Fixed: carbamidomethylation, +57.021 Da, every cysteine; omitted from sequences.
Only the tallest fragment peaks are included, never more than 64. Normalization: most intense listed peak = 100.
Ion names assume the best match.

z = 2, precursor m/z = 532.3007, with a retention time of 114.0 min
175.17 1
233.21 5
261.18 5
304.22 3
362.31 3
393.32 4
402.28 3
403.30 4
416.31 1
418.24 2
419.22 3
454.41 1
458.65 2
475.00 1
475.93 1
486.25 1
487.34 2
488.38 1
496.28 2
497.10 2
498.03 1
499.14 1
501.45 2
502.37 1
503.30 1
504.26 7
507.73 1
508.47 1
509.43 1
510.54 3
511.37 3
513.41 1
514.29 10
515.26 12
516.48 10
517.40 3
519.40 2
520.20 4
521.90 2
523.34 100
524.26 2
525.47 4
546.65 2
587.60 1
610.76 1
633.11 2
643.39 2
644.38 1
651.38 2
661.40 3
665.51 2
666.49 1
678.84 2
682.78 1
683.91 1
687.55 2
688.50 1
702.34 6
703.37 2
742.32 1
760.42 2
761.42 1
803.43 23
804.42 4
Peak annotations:
a2	233.21
b2	261.18
y2	304.22
b3	362.31
y6++	402.28
y3	403.30
precursor-H2O++	523.34
b5	661.40
y5	702.34
y5 iso1	703.37
y6	803.43
y6 iso1	804.42
Best hit: LFTWLVER 99%
Formula: C52H78N12O12
Theoretical neutral mass: 1062.5862 Da
Explained intensity: 57%
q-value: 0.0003
Order taken from the database: L1-F2, W4-L5, E7-R8

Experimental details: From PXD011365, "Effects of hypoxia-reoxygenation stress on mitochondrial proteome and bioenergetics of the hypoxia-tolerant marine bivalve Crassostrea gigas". The sample is from Magallana gigas. Sample conditions: material: gill mitochondria; extract: phosphoprotein-enriched mitochondrial proteins. Enzyme used for proteolysis: trypsin. The peptide ions were fragmented by CID. Fragment masses are of low resolution, good to about 0.5 m/z.